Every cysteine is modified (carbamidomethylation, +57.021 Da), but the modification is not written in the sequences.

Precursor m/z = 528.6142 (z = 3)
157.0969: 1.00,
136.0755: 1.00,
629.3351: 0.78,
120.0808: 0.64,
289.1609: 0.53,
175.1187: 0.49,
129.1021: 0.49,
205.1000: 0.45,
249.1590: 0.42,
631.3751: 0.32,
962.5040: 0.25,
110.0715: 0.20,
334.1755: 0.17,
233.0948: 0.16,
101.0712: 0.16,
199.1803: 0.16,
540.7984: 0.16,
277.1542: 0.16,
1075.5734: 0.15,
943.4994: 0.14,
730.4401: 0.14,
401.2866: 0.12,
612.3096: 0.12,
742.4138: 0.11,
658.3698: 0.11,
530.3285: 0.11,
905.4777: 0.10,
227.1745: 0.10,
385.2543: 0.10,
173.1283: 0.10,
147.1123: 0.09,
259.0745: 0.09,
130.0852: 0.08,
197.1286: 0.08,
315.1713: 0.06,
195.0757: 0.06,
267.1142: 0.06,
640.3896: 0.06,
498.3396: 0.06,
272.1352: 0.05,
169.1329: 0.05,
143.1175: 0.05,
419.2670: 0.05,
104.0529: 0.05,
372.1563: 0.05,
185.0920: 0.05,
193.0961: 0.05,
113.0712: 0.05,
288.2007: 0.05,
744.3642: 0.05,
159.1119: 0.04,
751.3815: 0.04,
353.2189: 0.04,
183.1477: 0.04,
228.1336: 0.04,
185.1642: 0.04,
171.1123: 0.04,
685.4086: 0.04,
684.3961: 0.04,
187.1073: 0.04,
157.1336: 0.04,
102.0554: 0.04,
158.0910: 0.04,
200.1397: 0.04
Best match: TMYLLGYIPKDNR, probability 99%
PTMs: none
Share of listed intensity explained: 49%
From protein: Coatomer subunit beta' (COPB2, P35606)
Neutral mass: 1582.821 Da
Peak annotations: {"Imm-M": 104.0529, "Imm-Y": 136.0755, "int. LG-CO": 143.1175, "y1-NH3": 158.0910, "int. LG": 171.1123, "y1": 175.1187, "int. LL-CO": 199.1803, "a2": 205.1000, "int. LL": 227.1745, "b2": 233.0948, "int. YL-CO": 249.1590, "y2-NH3": 272.1352, "int. YL": 277.1542, "y2": 289.1609, "y5++": 315.1713, "int. LGY": 334.1755, "y5-NH3": 612.3096, "y5": 629.3351, "y6": 742.4138, "y7": 905.4777, "y8": 962.5040}

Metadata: Sample: Homo sapiens. Conditions of this sample: material: primary fibroblasts; treatment: interleukin 1-beta; extract: cytoplasmic fraction; method: Q Exactive, data-dependent, label-free. The proteins were cleaved with trypsin. Fragmented by HCD.